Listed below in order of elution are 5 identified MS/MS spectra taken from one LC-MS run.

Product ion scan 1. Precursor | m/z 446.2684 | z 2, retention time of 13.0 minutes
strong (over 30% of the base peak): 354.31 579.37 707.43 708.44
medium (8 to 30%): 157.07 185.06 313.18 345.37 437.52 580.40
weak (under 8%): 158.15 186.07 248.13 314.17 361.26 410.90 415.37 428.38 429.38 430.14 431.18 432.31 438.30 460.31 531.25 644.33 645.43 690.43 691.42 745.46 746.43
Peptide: AIQFAITK, probability 99%
Modifications: none; Backbone bonds with an ion: 7 of 7; Protein match: Matrilin-1 (MATN1, P21941); Cleavage: one end was not made by the enzyme
Peak annotations: {"y2": 248.13, "y3": 361.26, "y5": 579.37, "y6": 707.43, "y6(2+)": 354.31, "y7(2+)": 410.90, "b2": 185.06, "b3": 313.18, "b4": 460.31, "b5": 531.25, "b6": 644.33, "b7": 745.46, "y6-17": 690.43, "y6-18(2+)": 345.37, "a2": 157.07, "parent-18(2+)": 437.52, "y5 13C": 580.40, "b6 13C": 645.43, "y6-17 13C": 691.42, "y6 13C": 708.44, "b7 13C": 746.43}

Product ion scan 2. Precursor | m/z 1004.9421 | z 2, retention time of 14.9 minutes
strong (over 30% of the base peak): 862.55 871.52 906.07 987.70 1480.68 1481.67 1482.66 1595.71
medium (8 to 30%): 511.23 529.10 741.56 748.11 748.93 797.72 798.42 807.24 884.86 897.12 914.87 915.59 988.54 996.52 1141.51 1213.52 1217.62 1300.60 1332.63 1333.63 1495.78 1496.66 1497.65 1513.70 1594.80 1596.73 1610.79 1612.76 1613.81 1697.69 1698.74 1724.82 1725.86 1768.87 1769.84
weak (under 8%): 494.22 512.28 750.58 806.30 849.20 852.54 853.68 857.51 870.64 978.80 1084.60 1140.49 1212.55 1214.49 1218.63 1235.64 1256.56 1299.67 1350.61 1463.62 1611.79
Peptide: QIASEPQDEHVDYVESY, probability 90%
Modifications: none; Backbone bonds with an ion: 4 of 16; Protein match: Matrilin-1 (MATN1, P21941); Cleavage: one end was not made by the enzyme
Peak annotations: {"y9": 1140.49, "y12": 1480.68, "y14(2+)": 849.20, "y15(2+)": 884.86, "b5": 529.10, "y12-17": 1463.62, "b5-18": 511.23, "b8-17": 852.54, "b11-17": 1217.62, "b12-17": 1332.63, "b13-17": 1495.78, "b14-17": 1594.80, "b11-17 13C": 1218.63}

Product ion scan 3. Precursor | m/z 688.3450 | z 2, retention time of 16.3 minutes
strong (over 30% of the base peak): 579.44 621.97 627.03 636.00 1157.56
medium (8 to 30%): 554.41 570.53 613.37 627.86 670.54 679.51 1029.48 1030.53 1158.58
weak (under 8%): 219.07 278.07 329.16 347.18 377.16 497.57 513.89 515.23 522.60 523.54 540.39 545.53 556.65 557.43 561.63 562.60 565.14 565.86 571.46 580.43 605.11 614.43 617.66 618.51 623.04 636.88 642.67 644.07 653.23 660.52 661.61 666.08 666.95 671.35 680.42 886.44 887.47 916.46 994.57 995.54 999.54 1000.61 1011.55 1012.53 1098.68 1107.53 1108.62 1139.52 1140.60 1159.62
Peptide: YNVISHDSIQIS, probability 99%
Modifications: none; Backbone bonds with an ion: 7 of 11; Protein match: Collagen alpha-1(XIV) chain (COL14A1, Q05707); Cleavage: one end was not made by the enzyme
Peak annotations: {"y2": 219.07, "y3": 347.18, "y8": 886.44, "y9": 999.54, "y10": 1098.68, "b2": 278.07, "b3": 377.16, "b8": 916.46, "b9": 1029.48, "b10": 1157.56, "b10(2+)": 579.44, "b11(2+)": 636.00, "y3-18": 329.16, "b9-18": 1011.55, "b10-18": 1139.52, "b10-17": 1140.60, "b10-18(2+)": 570.53, "b11-18(2+)": 627.03, "parent-18(2+)": 679.51, "y8 13C": 887.47, "y9 13C": 1000.61, "b9 13C": 1030.53, "b10 13C": 1158.58}

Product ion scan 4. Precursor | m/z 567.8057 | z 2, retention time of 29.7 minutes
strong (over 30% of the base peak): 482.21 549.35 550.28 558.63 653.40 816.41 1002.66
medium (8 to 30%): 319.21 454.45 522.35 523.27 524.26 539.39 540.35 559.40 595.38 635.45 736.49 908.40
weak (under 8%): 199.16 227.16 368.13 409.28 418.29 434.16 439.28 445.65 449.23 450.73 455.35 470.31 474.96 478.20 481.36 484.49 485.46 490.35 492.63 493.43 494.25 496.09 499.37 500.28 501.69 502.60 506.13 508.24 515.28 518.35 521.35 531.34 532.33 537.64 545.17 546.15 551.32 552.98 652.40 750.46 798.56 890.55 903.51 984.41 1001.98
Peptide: LIPDTLYSVN, probability 99%
Modifications: none; Backbone bonds with an ion: 7 of 9; Protein match: Collagen alpha-1(XII) chain (COL12A1, Q99715); Cleavage: one end was not made by the enzyme
Peak annotations: {"y3": 319.21, "y4": 482.21, "y5": 595.38, "y8": 908.40, "b2": 227.16, "b4": 439.28, "b5": 540.35, "b6": 653.40, "b7": 816.41, "b8": 903.51, "b9": 1002.66, "y8-18": 890.55, "b5-18": 522.35, "b5-17": 523.27, "b6-18": 635.45, "b7-18": 798.56, "a2": 199.16, "parent-18(2+)": 558.63}

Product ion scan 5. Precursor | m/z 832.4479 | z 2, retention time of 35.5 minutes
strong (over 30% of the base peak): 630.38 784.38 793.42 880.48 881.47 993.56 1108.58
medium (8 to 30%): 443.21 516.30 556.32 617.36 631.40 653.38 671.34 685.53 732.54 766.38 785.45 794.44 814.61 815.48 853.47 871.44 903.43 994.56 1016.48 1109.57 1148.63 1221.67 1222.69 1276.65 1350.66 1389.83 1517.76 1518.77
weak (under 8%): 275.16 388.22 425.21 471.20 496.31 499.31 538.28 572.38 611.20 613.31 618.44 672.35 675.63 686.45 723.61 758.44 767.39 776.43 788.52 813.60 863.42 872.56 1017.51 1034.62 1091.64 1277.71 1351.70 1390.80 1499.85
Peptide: SLLELDLSYNQLQK, probability 99%
Modifications: none; Backbone bonds with an ion: 12 of 13; Protein match: Fibromodulin (FMOD, Q06828); Cleavage: one end was not made by the enzyme
Peak annotations: {"y2": 275.16, "y3": 388.22, "y4": 516.30, "y5": 630.38, "y6": 793.42, "y7": 880.48, "y8": 993.56, "y9": 1108.58, "y10": 1221.67, "y11": 1350.66, "y12(2+)": 732.54, "b4": 443.21, "b5": 556.32, "b6": 671.34, "b7": 784.38, "b8": 871.44, "b9": 1034.62, "b10": 1148.63, "b11": 1276.65, "b12": 1389.83, "b13": 1517.76, "y4-17": 499.31, "y5-17": 613.31, "y6-17": 776.43, "y7-17": 863.42, "y9-17": 1091.64, "b4-18": 425.21, "b5-18": 538.28, "b6-18": 653.38, "b7-18": 766.38, "b8-18": 853.47, "b9-18": 1016.48, "b13-18": 1499.85, "y5 13C": 631.40, "b6 13C": 672.35, "b7-18 13C": 767.39, "b7 13C": 785.45, "y6 13C": 794.44, "b8 13C": 872.56, "y7 13C": 881.47, "y8 13C": 994.56, "b9-18 13C": 1017.51, "y9 13C": 1109.57, "y10 13C": 1222.69, "b11 13C": 1277.71, "y11 13C": 1351.70, "b12 13C": 1390.80, "b13 13C": 1518.77}

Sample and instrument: The sample is from Homo sapiens. The sample: material: nucleus pulposus tissue; extract: total protein (RIPA and 2% SDS), SDS-PAGE pre-fractionated. The protease used was trypsin. Run on LTQ Orbitrap Velos, fragmented with CID. Fragment tolerance: 0.5 m/z.